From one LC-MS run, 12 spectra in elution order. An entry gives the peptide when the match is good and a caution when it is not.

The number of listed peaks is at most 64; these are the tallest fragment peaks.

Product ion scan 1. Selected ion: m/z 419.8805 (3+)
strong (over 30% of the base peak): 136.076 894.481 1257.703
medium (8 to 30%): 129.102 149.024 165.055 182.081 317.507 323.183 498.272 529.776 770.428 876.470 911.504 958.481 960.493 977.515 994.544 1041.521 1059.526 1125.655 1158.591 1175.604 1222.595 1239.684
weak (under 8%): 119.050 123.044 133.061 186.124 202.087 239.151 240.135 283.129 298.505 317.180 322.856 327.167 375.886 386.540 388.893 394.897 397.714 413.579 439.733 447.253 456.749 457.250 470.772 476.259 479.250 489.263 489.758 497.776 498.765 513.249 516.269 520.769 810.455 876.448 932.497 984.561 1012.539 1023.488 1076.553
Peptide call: unidentified

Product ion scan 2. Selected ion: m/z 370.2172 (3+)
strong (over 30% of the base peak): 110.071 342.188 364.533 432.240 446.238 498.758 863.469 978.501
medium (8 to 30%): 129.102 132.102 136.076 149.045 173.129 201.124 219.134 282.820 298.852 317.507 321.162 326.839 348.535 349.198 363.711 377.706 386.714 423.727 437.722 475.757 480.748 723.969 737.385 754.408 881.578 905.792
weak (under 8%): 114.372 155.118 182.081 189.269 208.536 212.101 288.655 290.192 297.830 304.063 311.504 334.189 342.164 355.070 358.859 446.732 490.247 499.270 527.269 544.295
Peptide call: none found

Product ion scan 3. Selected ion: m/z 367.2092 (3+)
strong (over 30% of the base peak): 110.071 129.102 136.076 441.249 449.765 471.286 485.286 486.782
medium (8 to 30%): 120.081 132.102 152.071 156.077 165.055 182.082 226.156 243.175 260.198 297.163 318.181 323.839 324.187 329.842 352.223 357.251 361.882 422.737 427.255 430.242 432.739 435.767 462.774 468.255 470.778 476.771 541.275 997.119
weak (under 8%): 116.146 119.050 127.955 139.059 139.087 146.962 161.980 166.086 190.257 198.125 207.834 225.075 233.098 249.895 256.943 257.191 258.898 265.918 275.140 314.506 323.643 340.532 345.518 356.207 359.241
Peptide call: KKEENNPKL (prob. 85%) or other (prob. 15%)
Matched peaks: b(2)++ (129.102) | y(1) (132.102) | y(2) (260.198) | y(3) (357.251)

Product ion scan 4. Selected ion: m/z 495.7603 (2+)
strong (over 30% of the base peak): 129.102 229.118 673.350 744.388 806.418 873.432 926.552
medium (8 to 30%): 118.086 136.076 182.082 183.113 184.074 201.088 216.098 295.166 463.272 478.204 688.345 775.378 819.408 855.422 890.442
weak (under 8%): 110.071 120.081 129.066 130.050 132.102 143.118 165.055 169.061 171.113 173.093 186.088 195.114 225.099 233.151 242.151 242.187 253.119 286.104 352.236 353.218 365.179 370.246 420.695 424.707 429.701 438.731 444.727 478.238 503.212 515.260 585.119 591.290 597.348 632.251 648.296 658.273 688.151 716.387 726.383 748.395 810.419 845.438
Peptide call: KLQSSEAEV (prob. 90%)
Matched peaks: y(1) (118.086) | y(2)-H2O (229.118) | b(2) (242.187) | b(3)-H2O (352.236) | b(3)-NH3 (353.218) | b(3) (370.246) | b(6) (673.350) | b(7)-H2O (726.383) | b(7) (744.388) | a(8) (845.438) | b(8)-H2O (855.422) | b(8) (873.432)

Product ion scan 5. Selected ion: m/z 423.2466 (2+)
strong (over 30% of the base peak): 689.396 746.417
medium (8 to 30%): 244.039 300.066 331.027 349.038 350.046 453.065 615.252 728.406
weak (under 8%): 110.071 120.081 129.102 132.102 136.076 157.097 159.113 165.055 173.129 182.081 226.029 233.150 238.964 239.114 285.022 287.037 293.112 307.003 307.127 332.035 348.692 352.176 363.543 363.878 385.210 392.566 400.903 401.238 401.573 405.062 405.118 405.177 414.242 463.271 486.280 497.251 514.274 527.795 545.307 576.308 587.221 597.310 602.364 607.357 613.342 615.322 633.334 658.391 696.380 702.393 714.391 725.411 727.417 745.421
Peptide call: VGSNRVTL (prob. 95%)
Matched peaks: a(2) (129.102) | y(1) (132.102) | b(2) (157.097) | y(2) (233.150) | b(7)-H2O++ (348.692) | prec-H2O++ (414.242) | a(5) (486.280) | b(5)-NH3 (497.251) | b(5) (514.274) | y(5) (602.364) | b(6) (613.342) | y(6) (689.396) | b(7)-H2O (696.380) | b(7) (714.391) | y(7)-H2O (728.406) | y(7) (746.417)

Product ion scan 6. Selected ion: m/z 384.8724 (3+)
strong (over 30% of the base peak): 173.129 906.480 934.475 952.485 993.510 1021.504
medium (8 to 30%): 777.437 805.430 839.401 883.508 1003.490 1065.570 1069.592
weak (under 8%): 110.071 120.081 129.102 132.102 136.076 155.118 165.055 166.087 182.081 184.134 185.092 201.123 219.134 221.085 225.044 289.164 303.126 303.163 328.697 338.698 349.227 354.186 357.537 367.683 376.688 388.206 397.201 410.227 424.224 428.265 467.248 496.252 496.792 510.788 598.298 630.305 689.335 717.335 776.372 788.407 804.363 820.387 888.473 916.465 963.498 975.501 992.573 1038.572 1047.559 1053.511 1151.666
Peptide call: SLYRREESL (prob. 95%)
Matched peaks: y(1) (132.102) | immonium Y (136.076) | a(2) (173.129) | b(2) (201.123) | y(2) (219.134) | b(5)++ (338.698) | a(6) (777.437) | b(6)-NH3 (788.407) | b(6) (805.430) | a(7) (906.480) | b(7)-H2O (916.465) | b(7) (934.475) | y(7) (952.485) | a(8) (993.510) | b(8)-H2O (1003.490) | b(8) (1021.504) | y(8)-H2O (1047.559) | y(8) (1065.570)

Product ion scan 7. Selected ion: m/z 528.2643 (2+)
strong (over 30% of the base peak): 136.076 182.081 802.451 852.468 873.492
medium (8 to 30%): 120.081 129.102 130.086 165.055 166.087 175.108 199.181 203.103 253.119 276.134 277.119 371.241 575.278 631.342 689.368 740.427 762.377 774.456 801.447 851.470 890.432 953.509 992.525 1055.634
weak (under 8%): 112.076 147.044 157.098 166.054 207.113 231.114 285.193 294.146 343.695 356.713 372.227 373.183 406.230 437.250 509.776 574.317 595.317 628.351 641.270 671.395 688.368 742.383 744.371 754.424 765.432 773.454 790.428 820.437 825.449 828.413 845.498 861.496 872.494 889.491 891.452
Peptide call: GKVSTTGMQF (prob. 95%)
Matched peaks: immonium F (120.081) | y(1) (166.087) | y(2)-H2O (276.134) | y(2)-NH3 (277.119) | b(3) (285.193) | y(2) (294.146) | b(4) (372.227) | b(8)-NH3++ (373.183) | b(6) (574.317) | b(7) (631.342) | b(8)-H2O (744.371) | b(8) (762.377) | b(9) (890.432)

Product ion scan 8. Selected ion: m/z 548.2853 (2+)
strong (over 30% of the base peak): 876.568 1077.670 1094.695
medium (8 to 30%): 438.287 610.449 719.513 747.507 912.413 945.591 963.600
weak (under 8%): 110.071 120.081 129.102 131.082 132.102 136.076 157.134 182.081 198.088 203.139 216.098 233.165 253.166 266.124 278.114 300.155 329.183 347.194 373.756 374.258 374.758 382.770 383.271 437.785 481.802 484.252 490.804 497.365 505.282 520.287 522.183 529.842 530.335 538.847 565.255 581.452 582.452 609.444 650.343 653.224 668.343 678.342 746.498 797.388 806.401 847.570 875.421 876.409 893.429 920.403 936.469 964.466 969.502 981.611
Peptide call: MRYNLQSAL (prob. 90%)
Matched peaks: y(1) (132.102) | immonium Y (136.076) | y(2) (203.139) | b(4) (565.255) | a(5) (650.343) | b(5) (678.342) | b(6) (806.401) | b(7)-H2O (875.421) | b(7)-NH3 (876.409) | b(7) (893.429) | a(8) (936.469) | b(8) (964.466)
Probable second peptide in the scan: ALDEYNMKI/2 at m/z 548.77, with b(3) (300.155) | y(4) (505.282) | y(5) (668.343) | y(6) (797.388) | y(7) (912.413)

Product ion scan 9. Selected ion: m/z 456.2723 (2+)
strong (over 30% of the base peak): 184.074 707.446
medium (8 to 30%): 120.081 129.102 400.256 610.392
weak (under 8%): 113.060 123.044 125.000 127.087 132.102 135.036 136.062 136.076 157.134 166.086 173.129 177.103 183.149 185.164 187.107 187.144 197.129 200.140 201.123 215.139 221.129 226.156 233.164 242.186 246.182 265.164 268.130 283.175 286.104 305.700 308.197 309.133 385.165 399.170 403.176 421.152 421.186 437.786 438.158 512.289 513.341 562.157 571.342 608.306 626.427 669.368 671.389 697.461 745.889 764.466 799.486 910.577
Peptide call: FGPPIPKGV (prob. 95%)
Matched peaks: immonium F (120.081) | a(2) (177.103) | PKG internal (283.175) | y(6)++ (305.700) | PPI internal (308.197) | y(4) (400.256) | b(5) (512.289) | y(5) (513.341) | y(6) (610.392) | y(7) (707.446) | y(8) (764.466)

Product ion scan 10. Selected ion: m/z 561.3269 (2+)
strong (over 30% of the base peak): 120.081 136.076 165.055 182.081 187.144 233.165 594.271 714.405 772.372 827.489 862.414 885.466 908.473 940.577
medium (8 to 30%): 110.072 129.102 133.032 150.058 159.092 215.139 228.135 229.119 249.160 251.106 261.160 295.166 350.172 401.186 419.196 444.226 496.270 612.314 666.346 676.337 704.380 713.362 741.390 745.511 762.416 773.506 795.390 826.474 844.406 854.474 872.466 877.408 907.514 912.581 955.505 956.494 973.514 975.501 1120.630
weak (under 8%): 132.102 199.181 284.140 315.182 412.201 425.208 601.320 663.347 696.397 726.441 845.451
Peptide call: LTEKELLLY (prob. 90%)
Matched peaks: immonium Y (136.076) | y(1) (182.081) | a(2) (187.144) | b(2) (215.139) | y(2) (295.166) | y(8)-NH3++ (496.270) | b(5) (601.320) | b(6)-H2O (696.397) | b(6) (714.405) | b(7) (827.489) | y(7) (907.514) | a(8) (912.581) | b(8) (940.577)
Probable second peptide in the scan: FLWKEPATM/2 at m/z 561.79, with y(1) (150.058) | y(2) (251.106) | b(2) (261.160) | y(4) (419.196) | y(6) (676.337) | b(5) (704.380) | y(7) (862.414) | b(7) (872.466) | b(8) (973.514) | y(8) (975.501)

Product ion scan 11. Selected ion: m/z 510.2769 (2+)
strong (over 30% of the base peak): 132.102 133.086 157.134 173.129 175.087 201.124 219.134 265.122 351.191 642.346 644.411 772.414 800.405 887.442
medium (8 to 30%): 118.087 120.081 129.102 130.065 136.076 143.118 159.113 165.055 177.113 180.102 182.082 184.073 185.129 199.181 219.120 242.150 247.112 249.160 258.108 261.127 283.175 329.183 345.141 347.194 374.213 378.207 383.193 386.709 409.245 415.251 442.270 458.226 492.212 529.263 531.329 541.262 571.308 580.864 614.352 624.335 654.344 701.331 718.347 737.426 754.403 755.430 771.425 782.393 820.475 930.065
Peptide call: ALSEQILM[Oxidation]V (prob. 90%)
Matched peaks: y(1) (118.087) | a(2) (157.134) | b(2) (185.129) | y(2)-CH4SO (201.124) | y(2)-H2O (247.112) | y(2) (265.122) | SEQ internal (345.141) | ILM[Oxidation] internal (374.213) | y(3) (378.207) | b(4)-H2O (383.193) | LSEQ internal (458.226) | b(5) (529.263) | a(6) (614.352) | b(6)-H2O (624.335) | b(6) (642.346) | b(7)-H2O (737.426) | b(7) (755.430) | y(7)-CH4SO (771.425)

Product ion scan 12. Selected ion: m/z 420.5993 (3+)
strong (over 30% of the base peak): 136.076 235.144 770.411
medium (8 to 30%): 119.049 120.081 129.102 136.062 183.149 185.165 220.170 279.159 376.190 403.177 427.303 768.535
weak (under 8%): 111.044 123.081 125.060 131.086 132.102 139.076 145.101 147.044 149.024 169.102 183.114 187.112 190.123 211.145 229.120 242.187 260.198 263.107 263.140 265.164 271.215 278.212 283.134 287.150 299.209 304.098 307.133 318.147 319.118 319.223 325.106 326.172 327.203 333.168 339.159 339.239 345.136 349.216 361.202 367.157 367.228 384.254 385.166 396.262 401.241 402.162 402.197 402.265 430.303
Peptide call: unknown

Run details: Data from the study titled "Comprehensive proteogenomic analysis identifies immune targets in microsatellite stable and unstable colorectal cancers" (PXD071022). Source species: Homo sapiens. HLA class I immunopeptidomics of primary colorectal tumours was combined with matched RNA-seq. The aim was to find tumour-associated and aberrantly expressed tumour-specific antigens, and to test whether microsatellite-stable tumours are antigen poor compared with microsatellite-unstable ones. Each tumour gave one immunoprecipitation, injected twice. Conditions of this sample: material: primary tumor tissue (colon); clinical group: colorectal adenocarcinoma; extract: HLA class I peptides (W6/32 immunoprecipitation). Undigested sample; no protease applied. Instrument used: Orbitrap Ascend.